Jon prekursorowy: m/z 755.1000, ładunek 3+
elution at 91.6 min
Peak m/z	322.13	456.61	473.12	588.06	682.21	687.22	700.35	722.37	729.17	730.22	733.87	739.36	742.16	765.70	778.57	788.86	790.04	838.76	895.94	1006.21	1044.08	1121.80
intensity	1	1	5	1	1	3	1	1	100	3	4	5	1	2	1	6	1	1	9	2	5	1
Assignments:
473.12  y2
687.22  y4
739.36  b10++
788.86  b11++
895.94  b13++
Suggested sequence: (tmt)-LRPYQDVYVNVVDPK(tmt)
Probability correct: 90%
Other possibilities: n/a
Error: +0.2 ppm
Observed mass: 2262.278 Da

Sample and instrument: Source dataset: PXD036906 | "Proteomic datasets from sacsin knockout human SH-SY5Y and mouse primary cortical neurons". Taxon: Mus musculus. Digestion enzyme: trypsin. How were the ions fragmented? By CID. Fragment tolerance: 0.5 m/z.